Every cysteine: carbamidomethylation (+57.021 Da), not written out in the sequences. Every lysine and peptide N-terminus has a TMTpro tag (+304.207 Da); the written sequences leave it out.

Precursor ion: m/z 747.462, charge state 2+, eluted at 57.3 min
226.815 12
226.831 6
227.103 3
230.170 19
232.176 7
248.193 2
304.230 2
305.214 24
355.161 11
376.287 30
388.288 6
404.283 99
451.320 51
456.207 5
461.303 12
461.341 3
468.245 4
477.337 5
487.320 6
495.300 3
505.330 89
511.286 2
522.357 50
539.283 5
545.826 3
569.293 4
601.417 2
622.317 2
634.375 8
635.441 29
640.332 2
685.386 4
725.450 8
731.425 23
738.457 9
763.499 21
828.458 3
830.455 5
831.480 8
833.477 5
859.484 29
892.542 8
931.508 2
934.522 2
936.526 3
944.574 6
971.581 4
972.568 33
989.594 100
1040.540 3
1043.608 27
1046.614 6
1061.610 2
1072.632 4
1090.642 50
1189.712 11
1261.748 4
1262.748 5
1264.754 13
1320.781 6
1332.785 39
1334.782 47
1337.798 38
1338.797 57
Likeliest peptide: VTPEQLAK, 99%
Formula: C55[13C]14H118N12[15N]4O19; Intensity explained: 67%; Backbone bonds with an ion: 7 of 7; Protein's organism: Bdellovibrio bacteriovorus; Measured neutral mass: 1492.909 Da; Order taken from the database: none
Peak annotations:
ion	m/z
y6	989.594
b1	404.283
b2	505.330
y1	451.320
y2	522.357
y7	1090.642
b6	972.568
a1	376.287
b5	859.484
y3	635.441
b7	1043.608
intact tag	305.214
b4	731.425
y4	763.499
internal-PEQ	355.161
p-H2O²⁺	738.457
y5	892.542
a6	944.574
b2-H2O	487.320
internal-TPEQ	456.207
a2	477.337
internal-PEQLA	539.283
internal-PEQL	468.245
y7-H2O	1072.632
y6-H2O	971.581
y6²⁺	495.300
internal-PE	227.103
y7²⁺	545.826

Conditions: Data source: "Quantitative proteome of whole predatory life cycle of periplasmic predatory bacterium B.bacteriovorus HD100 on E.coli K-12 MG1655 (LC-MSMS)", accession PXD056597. Sample origin: Bdellovibrio bacteriovorus HD100. Recorded for this sample: strain: HD100 and K-12 MG1655; material: cell pellet; genotype: wild type; medium: Ca/HEPES buffer. Digestion was done with trypsin. The data come from Orbitrap Fusion Lumos.